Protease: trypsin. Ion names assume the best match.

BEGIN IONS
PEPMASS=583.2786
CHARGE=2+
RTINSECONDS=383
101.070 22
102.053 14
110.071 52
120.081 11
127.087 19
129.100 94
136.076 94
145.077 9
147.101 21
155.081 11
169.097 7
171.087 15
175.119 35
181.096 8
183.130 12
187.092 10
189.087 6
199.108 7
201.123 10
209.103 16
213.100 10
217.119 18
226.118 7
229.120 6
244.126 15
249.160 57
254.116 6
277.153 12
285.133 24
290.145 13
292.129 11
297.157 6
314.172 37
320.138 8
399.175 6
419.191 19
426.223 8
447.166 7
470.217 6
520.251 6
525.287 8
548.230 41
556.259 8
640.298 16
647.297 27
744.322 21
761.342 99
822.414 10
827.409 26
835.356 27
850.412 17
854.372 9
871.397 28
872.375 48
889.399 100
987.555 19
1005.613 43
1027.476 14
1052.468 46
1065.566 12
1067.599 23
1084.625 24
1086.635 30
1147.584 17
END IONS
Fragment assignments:
175.12  y1 +R
290.15  y2 +D
419.19  y3 +E
548.23  y4 +E
647.30  y5 +V
761.34  y6 +N
889.40  y7 +Q
1052.47  y8 +Y
277.15  b2 +IY
871.40  y7-H2O
872.38  y7-NH3
249.16  a2
201.12  VE-CO internal
229.12  VE internal
292.13  YQ internal
101.07  imm. Q
136.08  imm. Y
Plausible peptides: {"IYQNVEEDR": "99%"}
Modified residues: none
Molecular formula: C49H76N14O19
Intensity explained: 46%
Bond coverage: 8 of 8
Measured neutral mass: 1164.543 Da